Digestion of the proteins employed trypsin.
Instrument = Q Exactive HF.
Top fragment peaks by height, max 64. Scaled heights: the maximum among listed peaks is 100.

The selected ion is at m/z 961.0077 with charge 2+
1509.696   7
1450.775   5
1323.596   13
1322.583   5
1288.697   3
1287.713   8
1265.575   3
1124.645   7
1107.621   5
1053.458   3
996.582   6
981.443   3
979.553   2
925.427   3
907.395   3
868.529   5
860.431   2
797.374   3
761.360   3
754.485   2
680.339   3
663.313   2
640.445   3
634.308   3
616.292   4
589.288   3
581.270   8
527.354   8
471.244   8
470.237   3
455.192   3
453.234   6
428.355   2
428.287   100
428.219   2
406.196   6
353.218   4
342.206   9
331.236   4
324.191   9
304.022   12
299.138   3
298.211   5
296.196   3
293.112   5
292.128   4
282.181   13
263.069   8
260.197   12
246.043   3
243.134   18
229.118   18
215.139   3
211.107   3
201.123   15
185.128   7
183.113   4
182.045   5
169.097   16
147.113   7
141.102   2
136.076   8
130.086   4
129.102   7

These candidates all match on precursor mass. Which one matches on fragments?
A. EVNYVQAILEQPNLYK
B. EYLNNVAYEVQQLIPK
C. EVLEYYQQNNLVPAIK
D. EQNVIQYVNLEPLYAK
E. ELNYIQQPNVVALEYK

C fits best.

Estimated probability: 99%
Fragment assignments:
| m/z | ion |
|---|---|
| 428.287 | y4 |
| 243.134 | int(LE) |
| 229.118 | b2 |
| 169.097 | int(PA) |
| 201.123 | a2 |
| 282.181 | int(PAI) |
| 260.197 | y2 |
| 324.191 | b3-H2O |
| 342.206 | b3 |
| 527.354 | y5 |
| 136.076 | immonium Y |
| 471.244 | b4 |
| 1287.713 | y11 |
| 1124.645 | y10 |
| 147.113 | y1 |
| 129.102 | y1-H2O |
| 185.128 | int(AI) |
| 406.196 | int(LEY) |
| 996.582 | y9 |
| 453.234 | b4-H2O |
| 868.529 | y8 |
| 1107.621 | y10-NH3 |
| 1450.775 | y12 |
| 293.112 | int(EY) |
| 616.292 | b5-H2O |
| 331.236 | y3 |
| 292.128 | int(YQ) |
| 130.086 | y1-NH3 |
| 640.445 | y6 |
| 634.308 | b5 |
| 470.237 | int(QNNL) |
| 215.139 | int(LE-CO) |
| 211.107 | b2-H2O |
| 455.192 | int(YYQ) |
| 925.427 | b7 |
| 797.374 | b6 |
| 979.553 | y9-NH3 |
| 754.485 | y7 |
| 141.102 | int(PA-CO) |